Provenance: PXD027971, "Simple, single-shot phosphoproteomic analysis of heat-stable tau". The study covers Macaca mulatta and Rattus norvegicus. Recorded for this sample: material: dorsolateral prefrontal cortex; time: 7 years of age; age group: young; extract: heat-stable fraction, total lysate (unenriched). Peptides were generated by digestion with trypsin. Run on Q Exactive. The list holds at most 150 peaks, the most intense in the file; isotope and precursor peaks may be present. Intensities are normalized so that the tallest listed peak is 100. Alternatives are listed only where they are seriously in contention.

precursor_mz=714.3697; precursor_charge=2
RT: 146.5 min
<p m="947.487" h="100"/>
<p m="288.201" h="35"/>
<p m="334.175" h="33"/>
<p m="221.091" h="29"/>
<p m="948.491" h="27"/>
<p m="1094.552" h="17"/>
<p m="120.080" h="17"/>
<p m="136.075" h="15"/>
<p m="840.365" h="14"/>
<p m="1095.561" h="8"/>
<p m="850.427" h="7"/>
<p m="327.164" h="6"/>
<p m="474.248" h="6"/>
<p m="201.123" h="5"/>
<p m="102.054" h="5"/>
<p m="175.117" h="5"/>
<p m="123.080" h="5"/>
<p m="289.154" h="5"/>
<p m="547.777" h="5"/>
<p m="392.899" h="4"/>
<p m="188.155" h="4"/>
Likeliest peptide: YGLFPANYVDLR, 99%
Matched intensity: 86% | Bond coverage: 6 of 11 | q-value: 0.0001 | From protein: Src substrate cortactin (CTTN, A0A1D5RDP4) | Residues: 554-565 | Neutral mass: 1426.725 Da
Identified fragments: immonium F at 120.080, immonium Y at 136.075, y1 at 175.117, b2 at 221.091, y2 at 288.201, b3 at 334.175, y8 2+ at 474.248, y9 2+ at 547.777, y7 at 850.427, y8 at 947.487, y8 isotope at 948.491, y9 at 1094.552, y9 isotope at 1095.561